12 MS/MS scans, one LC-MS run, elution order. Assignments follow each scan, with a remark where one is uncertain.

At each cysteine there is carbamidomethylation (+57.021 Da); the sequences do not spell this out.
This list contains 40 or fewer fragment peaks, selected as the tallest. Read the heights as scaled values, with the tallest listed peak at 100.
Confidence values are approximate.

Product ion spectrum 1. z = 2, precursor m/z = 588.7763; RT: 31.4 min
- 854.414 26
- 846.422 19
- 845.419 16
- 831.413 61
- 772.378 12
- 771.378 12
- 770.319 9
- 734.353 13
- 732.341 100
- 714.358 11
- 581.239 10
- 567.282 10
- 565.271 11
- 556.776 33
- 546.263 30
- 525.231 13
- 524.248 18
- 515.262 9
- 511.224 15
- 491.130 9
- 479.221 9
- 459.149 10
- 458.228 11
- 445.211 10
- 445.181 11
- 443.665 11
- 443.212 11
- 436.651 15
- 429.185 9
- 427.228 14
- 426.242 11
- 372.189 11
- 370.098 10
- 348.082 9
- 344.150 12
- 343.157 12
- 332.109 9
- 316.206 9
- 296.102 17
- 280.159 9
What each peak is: y6+ 732.34; parent-CH4SO++ 556.78; y5+ 546.26; y7+ 845.42; b4+ 445.21; internal WGQG 429.19; y9++ 515.26
Call: M(+15.99)PSIWGQGER
Posterior probability: 0.90
Calculated mass: 1175.5393 Da
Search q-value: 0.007
Precursor neutral mass: 1175.538 Da
Order taken from the database: P2-S3, G6-R10

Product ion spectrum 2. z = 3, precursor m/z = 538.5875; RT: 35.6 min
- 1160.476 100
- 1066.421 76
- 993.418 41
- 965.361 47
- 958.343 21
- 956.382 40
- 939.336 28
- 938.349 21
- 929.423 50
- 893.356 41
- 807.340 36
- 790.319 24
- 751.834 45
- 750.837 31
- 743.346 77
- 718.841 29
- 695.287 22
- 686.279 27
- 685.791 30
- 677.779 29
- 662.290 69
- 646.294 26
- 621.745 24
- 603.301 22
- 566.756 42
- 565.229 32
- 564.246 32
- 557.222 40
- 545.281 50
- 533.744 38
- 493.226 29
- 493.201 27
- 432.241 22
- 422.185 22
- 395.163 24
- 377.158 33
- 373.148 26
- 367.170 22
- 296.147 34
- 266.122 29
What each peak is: y6-CH4SO+ 743.35; y4+ 545.28; y7-CH4SO+ 929.42; y7+ 993.42; y8-NH3++ 557.22; y6+ 807.34; y12++ 750.84; y11-NH3++ 685.79; y12-CH4SO++ 718.84; y6-NH3+ 790.32
Call: LLEGAHWM(+15.99)DNHFK
Posterior probability: 0.90
Calculated mass: 1612.7456 Da
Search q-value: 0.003
Precursor neutral mass: 1612.741 Da
Order taken from the database: L2-H6, M8-D9, N10-K13

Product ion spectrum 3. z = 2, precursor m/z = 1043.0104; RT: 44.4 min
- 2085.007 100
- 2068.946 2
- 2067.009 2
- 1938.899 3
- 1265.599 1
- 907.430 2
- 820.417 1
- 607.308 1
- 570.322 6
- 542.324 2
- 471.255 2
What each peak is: parent+ 2085.01; b5+ 570.32; b16+ 1938.90; b4+ 471.26; y7+ 907.43; a5+ 542.32; y10+ 1265.60; b7+ 820.42; y5+ 607.31
Call: NKEVVYSCVVYHESMIK
Posterior probability: 0.90
Calculated mass: 2084.0071 Da
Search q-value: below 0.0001
Precursor neutral mass: 2084.006 Da
Order taken from the database: N1-V4, Y6-S7, C8-V10, Y11-H12, E13-I16

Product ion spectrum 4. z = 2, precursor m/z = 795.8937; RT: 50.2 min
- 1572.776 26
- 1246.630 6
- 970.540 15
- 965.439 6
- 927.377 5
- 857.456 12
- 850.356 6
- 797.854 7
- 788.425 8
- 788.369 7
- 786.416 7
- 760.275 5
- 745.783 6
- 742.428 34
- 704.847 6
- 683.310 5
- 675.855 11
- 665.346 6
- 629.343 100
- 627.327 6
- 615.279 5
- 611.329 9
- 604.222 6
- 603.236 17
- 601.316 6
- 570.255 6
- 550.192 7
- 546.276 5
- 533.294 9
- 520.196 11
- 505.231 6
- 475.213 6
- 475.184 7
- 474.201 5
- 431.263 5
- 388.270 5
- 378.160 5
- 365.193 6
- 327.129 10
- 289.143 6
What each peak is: y5+ 629.34; y6+ 742.43; b5-H2O+ 603.24; y8+ 970.54; y7+ 857.46; b3-H2O+ 327.13; b4-NH3+ 475.18; b5-NH3+ 604.22; internal FEID 505.23; y11-H2O++ 665.35; b4-H2O+ 474.20
Call: ENTFEIDLPPCKK
Posterior probability: 0.90
Calculated mass: 1589.7759 Da
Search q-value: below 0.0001
Precursor neutral mass: 1589.773 Da
Order taken from the database: E1-E5, P9-K13

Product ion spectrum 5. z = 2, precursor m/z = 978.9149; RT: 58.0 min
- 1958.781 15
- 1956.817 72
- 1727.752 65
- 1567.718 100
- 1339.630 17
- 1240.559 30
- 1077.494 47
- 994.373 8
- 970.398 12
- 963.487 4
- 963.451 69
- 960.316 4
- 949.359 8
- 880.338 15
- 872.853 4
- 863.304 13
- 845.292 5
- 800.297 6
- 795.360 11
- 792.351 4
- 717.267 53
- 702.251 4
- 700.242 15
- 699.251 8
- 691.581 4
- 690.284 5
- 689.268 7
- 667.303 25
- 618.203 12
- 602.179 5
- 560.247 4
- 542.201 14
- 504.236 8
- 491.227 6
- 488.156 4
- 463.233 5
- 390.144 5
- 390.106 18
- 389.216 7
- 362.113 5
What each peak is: y13+ 1567.72; parent+ 1956.82; y8+ 963.45; y14+ 1727.75; b6+ 717.27; y9+ 1077.49; y10+ 1240.56; y5+ 667.30; b3+ 390.11; y11+ 1339.63; b7+ 880.34; b6-NH3+ 700.24; b7-NH3+ 863.30; b5+ 618.20; parent-NH3++ 970.40; y6+ 795.36; y4+ 504.24; b8+ 994.37; b6-H2O+ 699.25; y3+ 389.22; a3+ 362.11
Call: DNCPMVYNPAQYDVDR
Posterior probability: 0.99
Calculated mass: 1955.8142 Da
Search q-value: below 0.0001
Precursor neutral mass: 1955.815 Da
Order taken from the database: D1-N2, P4-M5, P9-A10, V14-R16

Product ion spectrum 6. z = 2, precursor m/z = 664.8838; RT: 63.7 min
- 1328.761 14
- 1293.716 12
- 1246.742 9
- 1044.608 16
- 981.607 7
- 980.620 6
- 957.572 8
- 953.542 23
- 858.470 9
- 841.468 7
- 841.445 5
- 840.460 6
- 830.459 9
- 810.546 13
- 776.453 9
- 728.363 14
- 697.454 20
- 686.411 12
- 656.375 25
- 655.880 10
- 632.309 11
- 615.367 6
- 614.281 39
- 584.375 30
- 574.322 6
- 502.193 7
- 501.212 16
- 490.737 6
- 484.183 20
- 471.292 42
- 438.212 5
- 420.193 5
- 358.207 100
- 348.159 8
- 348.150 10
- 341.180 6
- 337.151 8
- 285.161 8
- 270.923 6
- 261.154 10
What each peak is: y3+ 358.21; y4+ 471.29; y5+ 584.38; parent-NH3++ 656.38; b9-H2O+ 953.54; y6+ 697.45; y9+ 1044.61; b5-H2O+ 501.21; b7-NH3+ 728.36; parent+ 1328.76; y7+ 810.55; b6+ 632.31; y2+ 261.15; parent-H2O++ 655.88; b8+ 858.47; internal SM(+15.99)L 348.16; y8+ 957.57; b5-NH3+ 502.19; y3-NH3+ 341.18; b8-H2O+ 840.46; b8-NH3+ 841.45
Call: QGVSM(+15.99)LILLPNK
Posterior probability: 0.99
Calculated mass: 1327.7534 Da
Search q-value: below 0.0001
Precursor neutral mass: 1327.753 Da
Order taken from the database: Q1-V3, N11-K12

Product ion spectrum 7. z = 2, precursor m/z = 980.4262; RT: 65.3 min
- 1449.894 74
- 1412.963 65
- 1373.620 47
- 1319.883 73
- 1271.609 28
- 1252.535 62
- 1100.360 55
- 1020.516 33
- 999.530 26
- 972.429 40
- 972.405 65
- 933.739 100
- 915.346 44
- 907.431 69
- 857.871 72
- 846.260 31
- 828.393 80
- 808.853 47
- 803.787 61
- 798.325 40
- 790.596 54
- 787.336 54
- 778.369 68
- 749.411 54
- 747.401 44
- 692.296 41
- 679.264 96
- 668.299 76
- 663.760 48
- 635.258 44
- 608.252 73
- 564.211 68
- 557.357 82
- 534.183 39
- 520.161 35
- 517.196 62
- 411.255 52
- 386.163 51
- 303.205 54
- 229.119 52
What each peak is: b6+ 679.26; y15-NH3++ 857.87; y8+ 907.43; y3+ 303.21; b2+ 229.12; y14++ 808.85; y7+ 747.40; y9+ 1020.52
Call: DLDGDYTCLCPSPYVGK
Posterior probability: 0.90
Calculated mass: 1958.8390 Da
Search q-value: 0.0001
Precursor neutral mass: 1958.838 Da
Order taken from the database: D1-L2, G4-Y6, T7-C8, P11-Y14, V15-K17

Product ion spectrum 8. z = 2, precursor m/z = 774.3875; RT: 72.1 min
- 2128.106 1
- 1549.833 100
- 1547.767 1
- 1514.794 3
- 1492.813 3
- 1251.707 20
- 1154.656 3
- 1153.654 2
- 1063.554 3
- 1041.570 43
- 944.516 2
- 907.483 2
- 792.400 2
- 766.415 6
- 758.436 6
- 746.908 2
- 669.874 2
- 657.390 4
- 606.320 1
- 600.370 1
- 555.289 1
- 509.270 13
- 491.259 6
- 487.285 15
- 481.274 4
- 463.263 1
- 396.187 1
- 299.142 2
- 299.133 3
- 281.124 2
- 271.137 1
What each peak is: y8+ 907.48; parent+ 1547.77
Call: NDGSGPIFEIISNGK
Posterior probability: 0.60
Precursor neutral mass: 1546.760 Da

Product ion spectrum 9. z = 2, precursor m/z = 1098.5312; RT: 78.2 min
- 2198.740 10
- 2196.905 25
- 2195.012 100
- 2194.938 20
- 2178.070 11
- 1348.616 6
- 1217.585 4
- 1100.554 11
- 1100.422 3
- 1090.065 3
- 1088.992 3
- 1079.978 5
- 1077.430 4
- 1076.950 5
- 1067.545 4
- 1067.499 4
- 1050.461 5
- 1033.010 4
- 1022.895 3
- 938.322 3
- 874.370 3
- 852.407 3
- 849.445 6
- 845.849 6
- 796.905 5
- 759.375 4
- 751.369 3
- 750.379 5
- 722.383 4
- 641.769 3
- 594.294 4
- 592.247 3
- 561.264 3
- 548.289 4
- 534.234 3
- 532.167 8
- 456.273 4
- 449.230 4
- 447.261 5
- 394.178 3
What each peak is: b8+ 849.45; b7+ 750.38; y18++ 1033.01; b5+ 594.29; y6+ 759.38; a7+ 722.38; b3+ 394.18; y15++ 852.41
Call: MYVVTGVVPSSMWVDQNQR
Posterior probability: 0.90
Calculated mass: 2195.0503 Da
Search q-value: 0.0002
Precursor neutral mass: 2195.048 Da
Order taken from the database: Y2-V3, G6-V7, P9-W13, V14-R19

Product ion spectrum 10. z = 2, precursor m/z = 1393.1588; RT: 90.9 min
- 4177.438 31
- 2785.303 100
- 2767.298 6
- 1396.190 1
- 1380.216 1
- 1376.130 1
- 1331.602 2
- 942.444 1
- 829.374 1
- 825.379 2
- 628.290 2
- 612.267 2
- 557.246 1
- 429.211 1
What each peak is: parent+ 2785.30; b6+ 628.29; y6+ 825.38; b5+ 557.25
Call: NDVEVAQFQNNAPGYLSLSEEFWK
Posterior probability: 0.60
Precursor neutral mass: 2784.303 Da

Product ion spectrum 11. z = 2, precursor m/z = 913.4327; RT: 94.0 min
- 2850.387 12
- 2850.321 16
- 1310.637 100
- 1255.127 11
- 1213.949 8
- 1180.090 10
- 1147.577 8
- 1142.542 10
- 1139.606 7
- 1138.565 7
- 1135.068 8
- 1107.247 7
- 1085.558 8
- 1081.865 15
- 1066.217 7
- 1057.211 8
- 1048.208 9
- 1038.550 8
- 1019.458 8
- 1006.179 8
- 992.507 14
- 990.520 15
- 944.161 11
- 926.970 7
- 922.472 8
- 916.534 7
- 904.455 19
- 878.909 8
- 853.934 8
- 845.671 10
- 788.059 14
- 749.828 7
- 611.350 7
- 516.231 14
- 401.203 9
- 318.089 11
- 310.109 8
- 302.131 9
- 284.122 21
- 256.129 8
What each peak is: y11+ 1310.64; b3-H2O+ 284.12; b5+ 516.23; y9+ 1142.54; b4+ 401.20; b3+ 302.13; y5+ 611.35
Call: DSVVDPADTEWFGFLK
Posterior probability: 0.90
Calculated mass: 1824.8570 Da
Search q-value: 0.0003
Precursor neutral mass: 1824.851 Da
Order taken from the database: D1-V3, P6-A7, D8-W11, F12-K16

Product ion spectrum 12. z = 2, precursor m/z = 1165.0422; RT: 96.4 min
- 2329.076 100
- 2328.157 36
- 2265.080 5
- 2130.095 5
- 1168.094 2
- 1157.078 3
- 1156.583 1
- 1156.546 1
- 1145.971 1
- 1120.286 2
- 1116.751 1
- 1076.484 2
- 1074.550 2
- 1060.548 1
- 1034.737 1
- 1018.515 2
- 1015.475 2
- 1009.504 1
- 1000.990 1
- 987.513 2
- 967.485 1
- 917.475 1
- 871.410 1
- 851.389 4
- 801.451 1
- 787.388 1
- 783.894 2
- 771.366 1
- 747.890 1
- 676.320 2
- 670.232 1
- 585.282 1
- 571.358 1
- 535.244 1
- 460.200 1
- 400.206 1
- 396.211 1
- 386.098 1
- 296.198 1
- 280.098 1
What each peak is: parent+ 2329.08; b8+ 851.39; y11+ 1076.48; y7+ 676.32; y20++ 1015.48; parent-NH3++ 1156.55; y16-H2O++ 787.39
Call: MPASFGM(+15.99)IAAFLGDLDNSDGVGK
Posterior probability: 0.50
Runners-up: M(+15.99)PASFGMIAAFLGDLDNSDGVGK - 0.10
Precursor neutral mass: 2328.070 Da

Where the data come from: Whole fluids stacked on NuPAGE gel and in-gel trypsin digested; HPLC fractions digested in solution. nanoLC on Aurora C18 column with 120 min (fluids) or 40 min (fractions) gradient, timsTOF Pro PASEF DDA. The peptides result from digestion with trypsin. Measured on timsTOF Pro.